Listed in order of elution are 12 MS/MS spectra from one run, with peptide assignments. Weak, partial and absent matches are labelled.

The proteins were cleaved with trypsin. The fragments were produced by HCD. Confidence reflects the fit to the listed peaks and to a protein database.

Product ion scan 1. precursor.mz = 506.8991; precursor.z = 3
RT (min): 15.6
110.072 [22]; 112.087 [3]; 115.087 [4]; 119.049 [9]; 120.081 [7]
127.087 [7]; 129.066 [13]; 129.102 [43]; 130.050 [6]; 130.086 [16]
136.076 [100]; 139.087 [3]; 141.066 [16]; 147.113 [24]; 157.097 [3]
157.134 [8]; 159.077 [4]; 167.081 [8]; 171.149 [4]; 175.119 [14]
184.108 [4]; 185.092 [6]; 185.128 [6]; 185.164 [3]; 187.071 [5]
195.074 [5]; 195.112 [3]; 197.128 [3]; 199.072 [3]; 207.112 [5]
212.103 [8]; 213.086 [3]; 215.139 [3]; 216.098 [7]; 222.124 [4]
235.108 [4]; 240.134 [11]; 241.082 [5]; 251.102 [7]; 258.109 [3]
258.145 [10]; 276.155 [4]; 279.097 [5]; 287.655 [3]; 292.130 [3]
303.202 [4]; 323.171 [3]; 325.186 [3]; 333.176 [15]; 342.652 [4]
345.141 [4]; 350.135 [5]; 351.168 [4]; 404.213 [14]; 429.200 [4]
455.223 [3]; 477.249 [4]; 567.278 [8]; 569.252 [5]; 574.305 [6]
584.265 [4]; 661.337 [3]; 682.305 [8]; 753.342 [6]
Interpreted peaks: 147.11 is y1+, 276.16 is y2+, 333.18 is y3+, 404.21 is y4+, 567.28 is y5+, 682.31 is y6+, 753.34 is y7+, 258.15 is b2+, 129.10 is y1-H2O+, 130.09 is y1-NH3+, 240.13 is b2-H2O+, 455.22 is b4-H2O+, 584.27 is b5-H2O+, 129.07 is internal AG, 159.08 is internal AD-CO, 187.07 is internal AD, 207.11 is internal YA-CO, 216.10 is internal TN, 235.11 is internal YA, 251.10 is internal DY-CO, 258.11 is internal AGE, 279.10 is internal DY, 292.13 is internal YAG, 345.14 is internal TNE, 350.14 is internal YAD, 136.08 is immonium Y
Ranking:
1) EKTNEYADYAGEK with an M+1 precursor (firm, 99%)
Calculated monoisotopic mass: 1516.6682 Da | Precursor neutral mass: 1517.675 Da (M+1 peak)

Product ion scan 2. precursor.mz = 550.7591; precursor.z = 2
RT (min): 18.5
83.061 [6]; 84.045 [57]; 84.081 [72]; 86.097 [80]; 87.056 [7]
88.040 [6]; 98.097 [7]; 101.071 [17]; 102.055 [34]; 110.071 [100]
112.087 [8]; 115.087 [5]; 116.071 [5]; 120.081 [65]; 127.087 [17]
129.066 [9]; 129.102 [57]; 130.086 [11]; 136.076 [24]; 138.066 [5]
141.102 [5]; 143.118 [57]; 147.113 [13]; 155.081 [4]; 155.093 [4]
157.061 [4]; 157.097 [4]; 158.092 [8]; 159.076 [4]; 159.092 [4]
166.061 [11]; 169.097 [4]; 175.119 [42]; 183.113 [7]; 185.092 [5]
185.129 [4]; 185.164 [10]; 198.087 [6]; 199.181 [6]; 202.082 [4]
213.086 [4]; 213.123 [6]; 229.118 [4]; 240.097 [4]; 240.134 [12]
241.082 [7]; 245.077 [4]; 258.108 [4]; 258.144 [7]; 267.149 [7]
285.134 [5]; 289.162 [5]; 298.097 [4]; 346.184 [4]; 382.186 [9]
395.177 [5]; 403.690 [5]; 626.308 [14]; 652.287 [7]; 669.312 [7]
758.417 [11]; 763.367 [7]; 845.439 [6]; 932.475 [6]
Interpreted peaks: none made
Ranking: unidentified
Precursor neutral mass: 1099.504 Da

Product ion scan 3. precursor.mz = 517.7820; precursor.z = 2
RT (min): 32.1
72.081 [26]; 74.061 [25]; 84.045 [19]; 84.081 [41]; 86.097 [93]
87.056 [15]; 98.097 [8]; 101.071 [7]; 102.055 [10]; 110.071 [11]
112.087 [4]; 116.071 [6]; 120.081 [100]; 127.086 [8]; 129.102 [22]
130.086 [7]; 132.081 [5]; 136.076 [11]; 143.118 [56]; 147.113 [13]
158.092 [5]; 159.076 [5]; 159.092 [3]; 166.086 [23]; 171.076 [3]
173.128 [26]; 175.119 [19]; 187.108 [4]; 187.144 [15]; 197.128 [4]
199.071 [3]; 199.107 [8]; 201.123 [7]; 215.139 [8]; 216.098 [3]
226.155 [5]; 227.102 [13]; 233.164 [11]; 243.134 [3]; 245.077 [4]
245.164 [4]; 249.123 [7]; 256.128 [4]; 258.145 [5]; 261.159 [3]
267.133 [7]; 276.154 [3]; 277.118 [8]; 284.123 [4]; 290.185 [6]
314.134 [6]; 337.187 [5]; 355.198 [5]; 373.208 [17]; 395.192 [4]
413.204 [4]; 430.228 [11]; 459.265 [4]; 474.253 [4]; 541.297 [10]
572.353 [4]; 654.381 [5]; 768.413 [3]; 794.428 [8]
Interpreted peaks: 147.11 is y1+, 276.15 is y2+, 201.12 is b2+, 258.15 is b3+, 430.23 is b5+, 129.10 is y1-H2O+, 130.09 is y1-NH3+, 74.06 is a1+, 173.13 is a2+, 72.08 is immonium V, 84.05 is immonium E-H2O, 84.08 is immonium K-NH3, 86.10 is immonium L/I, 87.06 is immonium N, 102.06 is immonium E
Ranking:
1) TVGATTLNEK with an M+1 precursor (tentative, 50%)
Precursor neutral mass: 1033.549 Da (M+1 peak)

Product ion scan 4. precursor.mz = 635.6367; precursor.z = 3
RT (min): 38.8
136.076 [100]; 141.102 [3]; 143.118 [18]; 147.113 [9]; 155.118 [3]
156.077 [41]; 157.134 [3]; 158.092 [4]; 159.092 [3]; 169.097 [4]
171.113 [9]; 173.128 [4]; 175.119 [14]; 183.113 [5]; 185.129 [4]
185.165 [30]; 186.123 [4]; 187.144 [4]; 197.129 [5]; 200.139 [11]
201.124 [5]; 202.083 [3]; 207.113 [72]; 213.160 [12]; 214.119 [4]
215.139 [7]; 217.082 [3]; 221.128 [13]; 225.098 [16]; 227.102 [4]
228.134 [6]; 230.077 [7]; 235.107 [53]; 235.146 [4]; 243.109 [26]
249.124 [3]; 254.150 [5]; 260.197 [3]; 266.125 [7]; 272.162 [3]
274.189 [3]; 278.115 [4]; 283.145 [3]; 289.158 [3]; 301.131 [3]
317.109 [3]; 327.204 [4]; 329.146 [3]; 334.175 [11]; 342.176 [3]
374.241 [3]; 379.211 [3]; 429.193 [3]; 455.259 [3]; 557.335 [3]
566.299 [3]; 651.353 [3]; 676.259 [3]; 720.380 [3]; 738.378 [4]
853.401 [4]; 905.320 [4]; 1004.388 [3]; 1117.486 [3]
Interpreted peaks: 156.08 is y1+, 243.11 is y2+, 342.18 is y3+, 455.26 is y4+, 228.13 is y4++, 720.38 is y6+, 235.11 is b2+, 334.18 is b3+, 225.10 is y2-H2O+, 566.30 is y5-NH3+, 207.11 is a2+, 185.17 is internal VI-CO, 186.12 is internal VN-CO, 202.08 is internal ND-CO, 213.16 is internal VI, 214.12 is internal VN, 230.08 is internal ND, 266.13 is internal HQ, 301.13 is internal YH, 317.11 is internal NDS, 327.20 is internal IVN, 329.15 is internal VND, 379.21 is internal HQL, 136.08 is immonium Y
Ranking:
1) AYVIVNDSC(cam)YHQLVSH (fair, 80%)
Precursor neutral mass: 1903.888 Da

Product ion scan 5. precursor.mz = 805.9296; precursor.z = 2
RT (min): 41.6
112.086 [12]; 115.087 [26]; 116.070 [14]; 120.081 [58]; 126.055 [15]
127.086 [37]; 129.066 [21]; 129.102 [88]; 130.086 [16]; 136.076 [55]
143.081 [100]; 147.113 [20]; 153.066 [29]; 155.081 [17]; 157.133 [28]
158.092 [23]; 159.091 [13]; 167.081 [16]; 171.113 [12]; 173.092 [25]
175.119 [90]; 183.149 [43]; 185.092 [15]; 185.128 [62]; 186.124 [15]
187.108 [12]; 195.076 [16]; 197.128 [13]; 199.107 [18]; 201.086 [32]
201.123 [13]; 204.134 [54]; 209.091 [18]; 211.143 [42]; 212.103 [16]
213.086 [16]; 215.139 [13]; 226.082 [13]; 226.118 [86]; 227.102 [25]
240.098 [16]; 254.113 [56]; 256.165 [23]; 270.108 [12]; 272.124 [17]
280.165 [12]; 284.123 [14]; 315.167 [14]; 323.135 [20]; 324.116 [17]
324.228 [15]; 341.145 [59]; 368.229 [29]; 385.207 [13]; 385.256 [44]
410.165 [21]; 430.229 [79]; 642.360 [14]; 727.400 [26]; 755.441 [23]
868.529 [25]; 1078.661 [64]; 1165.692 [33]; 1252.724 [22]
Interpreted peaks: 147.11 is y1+, 204.13 is y2+, 430.23 is y4+, 727.40 is y7+, 185.13 is b2+, 256.17 is b3+, 385.21 is b4+, 129.10 is y1-H2O+, 130.09 is y1-NH3+, 186.12 is y2-H2O+, 187.11 is y2-NH3+, 315.17 is y3-H2O+, 157.13 is a2+
Ranking:
1) LAAELGDNVPSLPEGK with an M+1 precursor (good, 90%)
Calculated monoisotopic mass: 1608.8359 Da | Precursor neutral mass: 1609.845 Da (M+1 peak)

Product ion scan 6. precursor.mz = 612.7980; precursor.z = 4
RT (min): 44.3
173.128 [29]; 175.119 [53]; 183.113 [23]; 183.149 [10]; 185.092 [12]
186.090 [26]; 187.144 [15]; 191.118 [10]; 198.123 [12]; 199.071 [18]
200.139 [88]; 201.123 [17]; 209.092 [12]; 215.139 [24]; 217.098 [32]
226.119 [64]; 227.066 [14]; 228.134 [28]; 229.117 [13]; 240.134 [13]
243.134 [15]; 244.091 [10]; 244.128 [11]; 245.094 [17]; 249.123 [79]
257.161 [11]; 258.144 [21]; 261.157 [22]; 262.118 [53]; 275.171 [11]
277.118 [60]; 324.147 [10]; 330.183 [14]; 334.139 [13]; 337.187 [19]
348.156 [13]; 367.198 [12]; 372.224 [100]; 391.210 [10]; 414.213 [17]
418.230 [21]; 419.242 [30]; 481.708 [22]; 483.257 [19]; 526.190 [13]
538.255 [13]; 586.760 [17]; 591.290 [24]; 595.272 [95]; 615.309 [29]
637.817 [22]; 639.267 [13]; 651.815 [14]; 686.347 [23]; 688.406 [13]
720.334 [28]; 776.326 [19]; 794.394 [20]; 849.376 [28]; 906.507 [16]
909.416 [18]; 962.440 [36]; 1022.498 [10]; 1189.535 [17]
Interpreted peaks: 275.17 is y2+, 372.22 is y3+, 615.31 is y5+, 686.35 is y6+, 228.13 is b2+, 414.21 is b3+, 1189.54 is b10+, 595.27 is b10++, 651.82 is b11++, 257.16 is y2-H2O+, 258.14 is y2-NH3+, 483.26 is y4-H2O+, 586.76 is b10-NH3++, 200.14 is a2+
Ranking:
1) NLWHLSHEGDILEDTANEPQK with an M+2 precursor (good, 90%)
Calculated monoisotopic mass: 2445.1561 Da | Precursor neutral mass: 2447.163 Da (M+2 peak)

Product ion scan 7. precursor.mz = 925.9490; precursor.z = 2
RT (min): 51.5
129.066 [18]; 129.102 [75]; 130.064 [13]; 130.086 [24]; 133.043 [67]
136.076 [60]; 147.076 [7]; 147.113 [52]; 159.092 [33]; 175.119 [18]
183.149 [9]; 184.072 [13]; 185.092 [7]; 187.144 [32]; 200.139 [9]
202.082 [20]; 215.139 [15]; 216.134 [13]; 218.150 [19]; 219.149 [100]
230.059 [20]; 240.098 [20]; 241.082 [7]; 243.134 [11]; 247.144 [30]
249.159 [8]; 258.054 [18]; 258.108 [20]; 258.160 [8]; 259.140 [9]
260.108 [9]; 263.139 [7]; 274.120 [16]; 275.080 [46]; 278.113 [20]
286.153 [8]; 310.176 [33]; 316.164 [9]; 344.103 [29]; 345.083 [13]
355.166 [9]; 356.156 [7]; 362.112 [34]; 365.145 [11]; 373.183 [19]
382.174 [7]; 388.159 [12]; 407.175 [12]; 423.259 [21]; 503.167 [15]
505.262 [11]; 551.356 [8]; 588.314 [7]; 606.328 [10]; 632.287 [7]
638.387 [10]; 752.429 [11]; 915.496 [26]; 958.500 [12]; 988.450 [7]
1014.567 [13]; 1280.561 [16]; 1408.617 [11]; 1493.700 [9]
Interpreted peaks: none made
Ranking: no peptide assigned
Precursor neutral mass: 1849.883 Da

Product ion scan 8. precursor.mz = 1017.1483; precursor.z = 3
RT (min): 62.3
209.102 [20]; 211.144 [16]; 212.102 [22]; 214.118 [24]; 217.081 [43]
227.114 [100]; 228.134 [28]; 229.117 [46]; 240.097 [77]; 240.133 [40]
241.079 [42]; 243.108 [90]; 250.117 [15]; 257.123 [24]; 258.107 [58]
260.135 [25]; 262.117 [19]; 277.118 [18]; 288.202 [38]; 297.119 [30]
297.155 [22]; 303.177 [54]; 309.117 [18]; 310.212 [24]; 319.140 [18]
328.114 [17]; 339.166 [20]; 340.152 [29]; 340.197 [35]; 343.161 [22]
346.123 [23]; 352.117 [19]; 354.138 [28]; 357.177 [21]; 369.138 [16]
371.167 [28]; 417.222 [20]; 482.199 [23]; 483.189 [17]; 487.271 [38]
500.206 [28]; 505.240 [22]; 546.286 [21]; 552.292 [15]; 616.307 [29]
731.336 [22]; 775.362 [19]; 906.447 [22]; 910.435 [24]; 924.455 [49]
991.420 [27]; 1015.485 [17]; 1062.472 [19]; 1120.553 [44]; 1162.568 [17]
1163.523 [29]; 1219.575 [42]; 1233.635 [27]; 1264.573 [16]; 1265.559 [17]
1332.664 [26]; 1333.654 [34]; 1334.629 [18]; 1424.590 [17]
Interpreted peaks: 288.20 is y2+, 546.29 is y4+, 775.36 is y6+, 991.42 is y8+, 1062.47 is y9+, 1163.52 is y10+, 1264.57 is y11+, 1424.59 is y12+, 552.29 is b5+, 924.46 is b9+, 906.45 is b9-H2O+
Ranking:
1) FGPHLGDTVPVLIN(deam)YC(cam)TTASENDEELR with an M+1 precursor (good, 85%)
Calculated monoisotopic mass: 3047.4182 Da | Precursor neutral mass: 3048.423 Da (M+1 peak)

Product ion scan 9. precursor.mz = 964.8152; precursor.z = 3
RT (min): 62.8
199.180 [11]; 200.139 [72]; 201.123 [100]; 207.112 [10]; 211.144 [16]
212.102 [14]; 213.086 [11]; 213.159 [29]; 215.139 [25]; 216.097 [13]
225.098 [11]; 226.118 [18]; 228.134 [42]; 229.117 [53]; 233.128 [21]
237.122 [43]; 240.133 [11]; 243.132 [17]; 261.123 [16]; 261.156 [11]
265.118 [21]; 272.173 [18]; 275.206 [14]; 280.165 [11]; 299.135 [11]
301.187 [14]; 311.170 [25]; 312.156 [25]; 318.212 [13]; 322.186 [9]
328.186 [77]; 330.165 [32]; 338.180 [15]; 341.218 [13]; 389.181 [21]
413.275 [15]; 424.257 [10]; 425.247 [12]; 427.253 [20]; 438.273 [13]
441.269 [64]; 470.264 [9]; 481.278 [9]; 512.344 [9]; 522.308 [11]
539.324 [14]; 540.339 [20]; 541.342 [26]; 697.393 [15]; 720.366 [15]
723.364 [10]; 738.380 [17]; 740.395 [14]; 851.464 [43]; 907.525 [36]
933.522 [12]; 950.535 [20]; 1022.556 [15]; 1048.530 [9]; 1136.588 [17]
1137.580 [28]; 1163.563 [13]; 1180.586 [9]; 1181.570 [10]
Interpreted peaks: none made
Ranking: no reliable match
Precursor neutral mass: 2891.424 Da

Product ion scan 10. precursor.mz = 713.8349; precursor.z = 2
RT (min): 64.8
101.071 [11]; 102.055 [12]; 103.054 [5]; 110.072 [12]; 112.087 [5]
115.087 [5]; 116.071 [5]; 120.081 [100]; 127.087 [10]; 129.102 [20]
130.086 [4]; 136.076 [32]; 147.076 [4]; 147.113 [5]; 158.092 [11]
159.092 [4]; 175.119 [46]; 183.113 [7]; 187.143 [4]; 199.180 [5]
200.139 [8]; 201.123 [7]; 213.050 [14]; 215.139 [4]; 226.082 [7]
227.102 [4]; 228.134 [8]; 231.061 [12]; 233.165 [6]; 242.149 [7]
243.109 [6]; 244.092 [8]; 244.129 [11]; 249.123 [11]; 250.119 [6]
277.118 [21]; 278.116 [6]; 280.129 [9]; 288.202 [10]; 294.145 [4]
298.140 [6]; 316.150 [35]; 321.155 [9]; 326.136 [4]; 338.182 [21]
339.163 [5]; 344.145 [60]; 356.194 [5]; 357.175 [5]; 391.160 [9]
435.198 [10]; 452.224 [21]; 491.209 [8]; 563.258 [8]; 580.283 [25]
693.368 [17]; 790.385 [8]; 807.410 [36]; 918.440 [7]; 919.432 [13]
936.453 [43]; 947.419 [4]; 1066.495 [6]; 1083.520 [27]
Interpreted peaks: 175.12 is y1+, 338.18 is y2+, 452.22 is y3+, 580.28 is y4+, 693.37 is y5+, 807.41 is y6+, 936.45 is y7+, 1083.52 is y8+, 231.06 is b2+, 344.15 is b3+, 491.21 is b4+, 158.09 is y1-NH3+, 321.16 is y2-NH3+, 435.20 is y3-NH3+, 563.26 is y4-NH3+, 790.39 is y6-NH3+, 918.44 is y7-H2O+, 919.43 is y7-NH3+, 1066.50 is y8-NH3+, 213.05 is b2-H2O+, 326.14 is b3-H2O+, 316.15 is a3+, 200.14 is internal NL-CO, 226.08 is internal EN-H2O, 228.13 is internal NL, 242.15 is internal LQ, 243.11 is internal QN, 244.09 is internal EN, 249.12 is internal FE-CO, 277.12 is internal FE, 339.16 is internal ENL-H2O, 356.19 is internal NLQ, 357.18 is internal ENL, 391.16 is internal FEN, 101.07 is immonium Q, 102.06 is immonium E, 112.09 is immonium R-NH3, 120.08 is immonium F, 136.08 is immonium Y
Ranking:
1) (fo)-SDLFENLQNYR (good, 85%)
Calculated monoisotopic mass: 1425.6525 Da | Precursor mass error: +2.0 ppm | Precursor neutral mass: 1425.655 Da

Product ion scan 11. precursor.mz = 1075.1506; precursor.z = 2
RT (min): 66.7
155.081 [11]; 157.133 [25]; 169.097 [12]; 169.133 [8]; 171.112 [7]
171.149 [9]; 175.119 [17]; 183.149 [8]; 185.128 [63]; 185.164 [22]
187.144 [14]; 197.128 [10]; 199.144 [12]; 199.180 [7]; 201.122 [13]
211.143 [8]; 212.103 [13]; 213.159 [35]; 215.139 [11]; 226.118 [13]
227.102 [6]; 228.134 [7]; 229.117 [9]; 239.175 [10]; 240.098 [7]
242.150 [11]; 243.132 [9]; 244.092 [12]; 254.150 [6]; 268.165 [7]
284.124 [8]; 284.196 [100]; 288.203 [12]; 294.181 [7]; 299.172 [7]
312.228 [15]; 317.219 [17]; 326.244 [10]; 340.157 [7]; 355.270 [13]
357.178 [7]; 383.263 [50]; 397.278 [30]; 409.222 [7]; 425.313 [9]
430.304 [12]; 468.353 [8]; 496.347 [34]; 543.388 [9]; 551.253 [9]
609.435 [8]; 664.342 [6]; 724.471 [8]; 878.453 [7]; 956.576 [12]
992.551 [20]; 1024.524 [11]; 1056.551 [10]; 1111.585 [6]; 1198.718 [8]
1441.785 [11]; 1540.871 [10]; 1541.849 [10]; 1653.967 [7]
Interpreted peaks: 317.22 is y3+, 430.30 is y4+, 543.39 is y5+, 956.58 is y9+, 1198.72 is y11+, 1441.79 is y13+, 1540.87 is y14+, 1653.97 is y15+, 185.13 is b2+, 284.20 is b3+, 383.26 is b4+, 496.35 is b5+, 609.44 is b6+, 157.13 is a2+, 355.27 is a4+, 468.35 is a5+, 171.11 is internal LG, 171.15 is internal VV-CO, 185.16 is internal IV-CO, 199.14 is internal VV, 213.16 is internal IV, 215.14 is internal LE-CO, 228.13 is internal NL, 243.13 is internal LE, 244.09 is internal NE, 312.23 is internal IVV, 326.24 is internal VLL, 357.18 is internal NLE, 397.28 is internal LLGL, 425.31 is internal IVVL
Ranking:
1) AIVVLLVNEGK(cam)GNLELLGLK (fair, 70%)
Precursor neutral mass: 2148.287 Da

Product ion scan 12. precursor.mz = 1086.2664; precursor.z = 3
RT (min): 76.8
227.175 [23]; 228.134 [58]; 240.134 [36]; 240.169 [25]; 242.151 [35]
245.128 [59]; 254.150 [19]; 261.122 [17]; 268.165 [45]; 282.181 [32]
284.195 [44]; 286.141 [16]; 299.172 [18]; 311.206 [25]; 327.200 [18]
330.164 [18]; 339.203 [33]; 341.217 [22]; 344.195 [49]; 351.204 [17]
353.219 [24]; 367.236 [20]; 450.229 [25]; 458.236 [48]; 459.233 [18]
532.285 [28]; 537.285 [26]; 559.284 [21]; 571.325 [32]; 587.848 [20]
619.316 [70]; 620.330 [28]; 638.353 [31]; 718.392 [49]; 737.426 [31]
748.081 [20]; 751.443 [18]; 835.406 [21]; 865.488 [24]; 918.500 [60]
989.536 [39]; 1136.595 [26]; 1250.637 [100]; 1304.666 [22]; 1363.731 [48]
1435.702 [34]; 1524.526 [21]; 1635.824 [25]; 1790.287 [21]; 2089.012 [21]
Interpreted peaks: 532.29 is y5+, 619.32 is y6+, 718.39 is y7+, 918.50 is y9+, 989.54 is y10+, 1136.60 is y11+, 1250.64 is y12+, 1363.73 is y13+, 286.14 is b3+, 638.35 is b7+, 737.43 is b8+, 865.49 is b9+, 620.33 is b7-H2O+, 242.15 is internal AAV, 268.17 is internal GPI, 282.18 is internal PIA, 299.17 is internal AVQ, 339.20 is internal GPIA, 341.22 is internal VQL, 344.20 is internal PFV, 353.22 is internal PIAA, 571.33 is internal PFVNL
Ranking:
1) VEGPIAAVQLLETPFVNLINFASLVSTNAAR with an M+2 precursor (good, 90%)
Calculated monoisotopic mass: 3253.7711 Da | Precursor neutral mass: 3255.777 Da (M+2 peak)